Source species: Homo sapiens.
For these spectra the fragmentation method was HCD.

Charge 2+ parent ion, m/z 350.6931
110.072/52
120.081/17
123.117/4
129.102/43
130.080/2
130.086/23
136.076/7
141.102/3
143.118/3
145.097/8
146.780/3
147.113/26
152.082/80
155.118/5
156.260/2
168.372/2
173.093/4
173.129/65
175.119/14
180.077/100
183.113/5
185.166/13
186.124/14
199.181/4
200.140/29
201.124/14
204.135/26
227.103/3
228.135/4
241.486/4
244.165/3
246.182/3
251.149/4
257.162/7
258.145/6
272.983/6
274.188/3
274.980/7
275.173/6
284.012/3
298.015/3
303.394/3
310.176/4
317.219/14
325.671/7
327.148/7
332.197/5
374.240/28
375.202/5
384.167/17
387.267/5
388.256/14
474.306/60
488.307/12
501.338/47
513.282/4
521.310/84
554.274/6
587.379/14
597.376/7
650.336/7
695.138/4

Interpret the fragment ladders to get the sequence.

The precursor appears at m/z 350.6931 with charge 2+; its neutral mass is 699.372 Da.

The y series goes from the C-terminus, and its starting value is water plus a proton (19.018):
y1 147.113: +128.095 = K
y2 204.135: +57.022 = G
y3 317.219: +113.084 = L/I
y4 374.240: +57.021 = G
y5 521.310: +147.070 = F
Step from the last y ion to MH+: 179.07 = H with the terminal +42.01

From a start of one proton (1.007), the b ions read from the N-terminal end:
b1 180.077: +179.070 = H with the terminal +42.01
b2 327.148: +147.071 = F
b3 384.167: +57.019 = G
b5 554.274: +170.107 = a gap consistent with A + V, or G + L/I
Step from the last b ion to MH+ less water: 128.09 = K

Result: [Acetyl]-HFGLGK, 699.370 Da (calculated). Caveat: nothing in these steps tells L from I.

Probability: 0.98
Peak identities:
110.072: immonium H
120.081: immonium F
129.102: y1-H2O
130.086: y1-NH3
147.113: y1
152.082: a1
180.077: b1
186.124: y2-H2O
204.135: y2
228.135: internal-GLG
317.219: y3
327.148: b2
374.240: y4
375.202: internal-FGLG
384.167: b3
521.310: y5
554.274: b5